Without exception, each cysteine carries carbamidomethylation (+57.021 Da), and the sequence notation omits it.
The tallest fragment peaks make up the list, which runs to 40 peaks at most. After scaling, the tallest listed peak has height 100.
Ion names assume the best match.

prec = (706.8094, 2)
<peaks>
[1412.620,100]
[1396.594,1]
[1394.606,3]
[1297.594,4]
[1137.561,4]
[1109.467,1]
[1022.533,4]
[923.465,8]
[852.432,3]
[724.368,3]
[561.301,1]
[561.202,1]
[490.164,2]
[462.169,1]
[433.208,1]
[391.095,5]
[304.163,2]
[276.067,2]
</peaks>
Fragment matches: 304.163: y2 +ER, 433.208: y3 +E, 561.301: y4 +K, 724.368: y5 +Y, 852.432: y6 +Q, 923.465: y7 +A, 1022.533: y8 +V, 1137.561: y9 +D, 1297.594: y10 +C, 276.067: b2 +DC, 391.095: b3 +D, 490.164: b4 +V, 561.202: b5 +A, 1109.467: b9, 462.169: a4, 1412.620: prec
Top hit: DCDVAQYKEER
Confidence: 99%
Elemental formula: C57H89N17O23S | Precursor mass error: +0.3 ppm | Bond coverage: 9 of 10 | Measured neutral mass: 1411.604 Da | Cleavage: one end was not made by the enzyme

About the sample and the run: Sample from Diplonema papillatum. Experimental condition: strain: ATCC 50162; material: cells; medium: ocean salt medium with 1% horse serum and 0.04% yeast extract; time: late exponential phase. The proteins were cleaved with trypsin. Acquisition was done on LTQ Orbitrap Elite. The peak lists were processed by MaxQuant, which moves fragments of known charge to their 1+ m/z.